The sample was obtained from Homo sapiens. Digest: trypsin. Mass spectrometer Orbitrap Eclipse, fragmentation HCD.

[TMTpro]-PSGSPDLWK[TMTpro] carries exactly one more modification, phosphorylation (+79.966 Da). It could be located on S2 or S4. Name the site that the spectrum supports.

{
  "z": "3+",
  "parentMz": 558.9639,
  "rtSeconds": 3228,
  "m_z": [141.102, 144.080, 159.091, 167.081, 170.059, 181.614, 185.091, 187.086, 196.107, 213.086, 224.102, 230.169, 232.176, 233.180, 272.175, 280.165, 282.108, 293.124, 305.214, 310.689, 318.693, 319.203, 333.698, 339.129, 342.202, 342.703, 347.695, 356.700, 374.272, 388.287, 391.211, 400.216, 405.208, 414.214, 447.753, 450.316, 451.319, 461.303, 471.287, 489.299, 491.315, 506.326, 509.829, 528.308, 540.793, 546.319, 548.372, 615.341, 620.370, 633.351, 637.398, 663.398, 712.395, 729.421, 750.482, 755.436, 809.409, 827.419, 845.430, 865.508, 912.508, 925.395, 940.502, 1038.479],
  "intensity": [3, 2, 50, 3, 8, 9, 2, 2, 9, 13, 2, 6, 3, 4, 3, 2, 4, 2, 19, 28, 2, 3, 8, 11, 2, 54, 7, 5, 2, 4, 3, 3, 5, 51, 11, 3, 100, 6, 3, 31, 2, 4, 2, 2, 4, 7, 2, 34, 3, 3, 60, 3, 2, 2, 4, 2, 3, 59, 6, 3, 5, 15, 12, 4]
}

S4, not S2, is consistent with b2 at 489.299 and b3 at 546.319. The site is S4, that is, [TMTpro]-PSGS[Phospho]PDLWK[TMTpro].

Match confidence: 99%
Peak labels: {"159.09": "imm W", "185.09": "int PD-CO", "213.09": "int PD", "305.21": "whole tag", "310.69": "y2-NH3²⁺", "319.20": "y2²⁺", "374.27": "a1", "451.32": "y1", "461.30": "a2", "471.29": "b2-H2O", "489.30": "b2", "528.31": "b3-H2O", "546.32": "b3", "615.34": "b4-H3PO4", "620.37": "y2-NH3", "637.40": "y2", "712.40": "b5-H3PO4", "750.48": "y3", "827.42": "b6-H3PO4", "865.51": "y4", "925.40": "b6", "940.50": "b7-H3PO4", "1038.48": "b7"}